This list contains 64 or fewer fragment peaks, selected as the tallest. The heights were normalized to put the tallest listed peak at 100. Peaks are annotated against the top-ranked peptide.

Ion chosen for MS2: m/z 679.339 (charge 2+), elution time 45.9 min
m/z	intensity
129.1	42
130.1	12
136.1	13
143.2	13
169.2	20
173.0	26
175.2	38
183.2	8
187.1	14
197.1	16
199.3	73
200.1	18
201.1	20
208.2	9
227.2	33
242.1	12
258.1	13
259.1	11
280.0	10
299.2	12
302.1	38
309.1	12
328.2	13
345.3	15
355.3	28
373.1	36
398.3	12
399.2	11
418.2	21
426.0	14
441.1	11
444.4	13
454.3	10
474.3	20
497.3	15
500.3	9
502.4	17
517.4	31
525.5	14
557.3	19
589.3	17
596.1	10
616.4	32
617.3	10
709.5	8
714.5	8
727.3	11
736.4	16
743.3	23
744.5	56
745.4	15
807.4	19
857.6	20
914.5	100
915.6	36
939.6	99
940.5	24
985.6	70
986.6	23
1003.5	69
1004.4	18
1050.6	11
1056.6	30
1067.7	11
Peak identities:
- 173.0: b2
- 175.2: y1
- 302.1: b3
- 373.1: b4
- 418.2: y3
- 517.4: y4
- 616.4: y5
- 617.3: y5 M+1
- 744.5: y6
- 745.4: y6 M+1
- 857.6: y7
- 914.5: y8
- 915.6: y8 M+1
- 985.6: y9
- 986.6: y9 M+1
- 1050.6: b11-18
- 1056.6: y10
What it could be:
  DGEAAGLQVVQDR 99%
Calculated monoisotopic mass: 1356.6634 Da
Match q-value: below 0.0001
Precursor neutral mass: 1356.663 Da
Stretches of unproven order: D1-G2, Q11-D12

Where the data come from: Organism(s): Mycolicibacterium smegmatis. Experimental condition: material: whole cells; medium: Middlebrook 7H9; time: mid-exponential phase (OD600 0.8); genotype: wild type. The proteins were cleaved with trypsin. Run on Orbitrap Fusion. The fragment scans are low resolution (about ±0.5 m/z).